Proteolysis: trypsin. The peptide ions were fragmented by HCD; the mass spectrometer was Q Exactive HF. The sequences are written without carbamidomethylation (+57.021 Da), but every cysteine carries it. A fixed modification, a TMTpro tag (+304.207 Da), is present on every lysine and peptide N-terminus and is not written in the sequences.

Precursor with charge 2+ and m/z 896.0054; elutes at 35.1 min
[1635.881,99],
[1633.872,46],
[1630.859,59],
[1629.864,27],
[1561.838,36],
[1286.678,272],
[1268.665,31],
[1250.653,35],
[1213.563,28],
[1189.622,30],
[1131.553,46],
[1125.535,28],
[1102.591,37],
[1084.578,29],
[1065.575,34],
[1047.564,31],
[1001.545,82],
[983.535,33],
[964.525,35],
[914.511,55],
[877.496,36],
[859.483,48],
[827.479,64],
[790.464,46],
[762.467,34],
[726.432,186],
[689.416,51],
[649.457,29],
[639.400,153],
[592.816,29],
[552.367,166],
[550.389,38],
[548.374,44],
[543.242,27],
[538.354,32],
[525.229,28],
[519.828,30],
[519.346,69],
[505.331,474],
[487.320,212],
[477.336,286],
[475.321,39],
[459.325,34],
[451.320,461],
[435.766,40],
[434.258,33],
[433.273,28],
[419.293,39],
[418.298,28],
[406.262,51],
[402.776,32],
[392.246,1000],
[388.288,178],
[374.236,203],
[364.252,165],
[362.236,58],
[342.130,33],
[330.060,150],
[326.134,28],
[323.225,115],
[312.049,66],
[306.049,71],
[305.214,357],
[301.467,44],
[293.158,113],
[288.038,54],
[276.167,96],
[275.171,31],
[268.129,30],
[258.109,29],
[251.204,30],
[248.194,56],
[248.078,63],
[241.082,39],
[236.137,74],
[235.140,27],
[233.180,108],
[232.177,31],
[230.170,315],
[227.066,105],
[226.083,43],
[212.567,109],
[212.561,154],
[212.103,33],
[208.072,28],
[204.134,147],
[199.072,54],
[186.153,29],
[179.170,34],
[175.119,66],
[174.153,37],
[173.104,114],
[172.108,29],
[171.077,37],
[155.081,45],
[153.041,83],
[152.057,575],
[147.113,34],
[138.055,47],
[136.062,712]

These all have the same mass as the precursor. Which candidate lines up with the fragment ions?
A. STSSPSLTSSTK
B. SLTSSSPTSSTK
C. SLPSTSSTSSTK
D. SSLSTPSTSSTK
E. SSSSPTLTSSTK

C fits best.

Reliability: near certain, 99%
Ion assignments:
- tag ion, 305.214
- a1, 364.252
- b1, 392.246
- y1, 451.320
- a2, 477.336
- b2-H2O, 487.320
- b2, 505.331
- y2, 552.367
- y3, 639.400
- b4, 689.416
- y4, 726.432
- a5, 762.467
- b5, 790.464
- y5, 827.479
- b6-H2O, 859.483
- b6, 877.496
- y6, 914.511
- b7, 964.525
- y7-H2O, 983.535
- y7, 1001.545
- b8-H2O, 1047.564
- b8, 1065.575
- y8-H2O, 1084.578
- y8, 1102.591
- y9, 1189.622
- y10-H2O, 1268.665
- y10, 1286.678